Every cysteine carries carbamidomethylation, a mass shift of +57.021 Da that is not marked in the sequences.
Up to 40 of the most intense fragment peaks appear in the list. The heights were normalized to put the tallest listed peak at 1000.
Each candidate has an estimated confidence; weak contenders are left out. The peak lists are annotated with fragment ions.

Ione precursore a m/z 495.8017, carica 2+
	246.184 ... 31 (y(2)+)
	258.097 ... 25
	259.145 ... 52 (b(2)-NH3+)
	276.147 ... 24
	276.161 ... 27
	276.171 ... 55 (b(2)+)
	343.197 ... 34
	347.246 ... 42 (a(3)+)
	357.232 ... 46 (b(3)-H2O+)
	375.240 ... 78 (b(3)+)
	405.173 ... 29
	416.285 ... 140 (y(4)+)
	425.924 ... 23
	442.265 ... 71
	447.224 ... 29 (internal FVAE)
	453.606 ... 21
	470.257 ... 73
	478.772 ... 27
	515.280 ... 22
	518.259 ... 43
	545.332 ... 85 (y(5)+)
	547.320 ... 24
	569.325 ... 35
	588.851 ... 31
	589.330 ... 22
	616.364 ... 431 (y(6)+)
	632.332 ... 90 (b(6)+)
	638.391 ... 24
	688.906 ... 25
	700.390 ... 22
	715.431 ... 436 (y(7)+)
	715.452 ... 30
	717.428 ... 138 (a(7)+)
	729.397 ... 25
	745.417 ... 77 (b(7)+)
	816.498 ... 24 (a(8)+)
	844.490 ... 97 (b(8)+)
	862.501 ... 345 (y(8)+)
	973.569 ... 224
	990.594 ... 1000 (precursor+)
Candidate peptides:
1) KFVAEGLVK (confidence 0.99)
Mods: none; Calculated mass: 989.5910 Da; Mass error: -2.1 ppm; Protein's organism: Akkermansia muciniphila; Precursor neutral mass: 989.589 Da; Order not shown by the fragments: none

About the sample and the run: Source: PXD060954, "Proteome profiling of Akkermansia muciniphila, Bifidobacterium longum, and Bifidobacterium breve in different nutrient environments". The sample was prepared from Akkermansia muciniphila ATCC BAA-835. Experimental condition: strain: ATCC BAA-835; treatment: monoculture; medium: BHI base medium; material: cell pellet; time: 24 h. Proteolysis was carried out with trypsin. The instrument was timsTOF Pro.